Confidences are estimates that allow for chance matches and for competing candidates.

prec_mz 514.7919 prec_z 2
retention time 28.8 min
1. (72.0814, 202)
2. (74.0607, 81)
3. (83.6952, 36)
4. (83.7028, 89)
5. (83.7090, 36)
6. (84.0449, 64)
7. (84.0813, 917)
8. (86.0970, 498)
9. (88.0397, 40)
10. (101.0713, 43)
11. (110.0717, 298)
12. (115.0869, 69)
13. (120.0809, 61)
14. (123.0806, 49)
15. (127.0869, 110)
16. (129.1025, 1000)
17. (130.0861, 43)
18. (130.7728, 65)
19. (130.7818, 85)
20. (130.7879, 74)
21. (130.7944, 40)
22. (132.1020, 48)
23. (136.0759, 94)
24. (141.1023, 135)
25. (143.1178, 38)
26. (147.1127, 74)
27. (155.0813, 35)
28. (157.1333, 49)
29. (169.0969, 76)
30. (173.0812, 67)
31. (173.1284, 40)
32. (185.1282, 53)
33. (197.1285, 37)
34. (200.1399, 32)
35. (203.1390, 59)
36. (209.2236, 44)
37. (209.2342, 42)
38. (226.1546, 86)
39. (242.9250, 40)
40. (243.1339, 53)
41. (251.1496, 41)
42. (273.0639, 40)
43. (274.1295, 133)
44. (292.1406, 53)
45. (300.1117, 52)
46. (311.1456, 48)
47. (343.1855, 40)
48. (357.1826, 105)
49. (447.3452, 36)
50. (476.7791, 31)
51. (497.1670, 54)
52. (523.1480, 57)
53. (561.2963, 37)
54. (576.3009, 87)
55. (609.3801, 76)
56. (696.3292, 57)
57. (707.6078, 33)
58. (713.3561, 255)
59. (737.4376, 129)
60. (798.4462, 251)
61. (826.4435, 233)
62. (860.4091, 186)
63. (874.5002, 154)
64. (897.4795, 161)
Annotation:
mz,ion
132.1020,y1 +L
203.1390,y2 +A
609.3801,y5 +RHI
737.4376,y6 +Q
874.5002,y7 +H
155.0813,b2 +GP
292.1406,b3 +H
576.3009,b5 +QR
713.3561,b6 +H
357.1826,b6^2
826.4435,b7 +I
897.4795,b8 +A
185.1282,y2-18
274.1295,b3-18
696.3292,b6-17
127.0869,a2
798.4462,a7
84.0449,imm Q-17
86.0970,imm L/I
101.0713,imm Q
110.0717,imm H
Suggested sequence: GPHQRHIAL 0.99
Share of listed intensity explained: 39%
Bonds covered: 7 of 8
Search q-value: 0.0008
Taxon: Homo sapiens
Order not shown by the fragments: G1-P2

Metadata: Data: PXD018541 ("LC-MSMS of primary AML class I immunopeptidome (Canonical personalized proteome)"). The sample was sourced from Homo sapiens. Sample conditions: material: leukemic blasts; clinical group: acute myeloid leukemia; extract: MHC class I peptides. No protease digestion was performed before the peptides were measured. The experiment used Q Exactive HF as its mass spectrometer.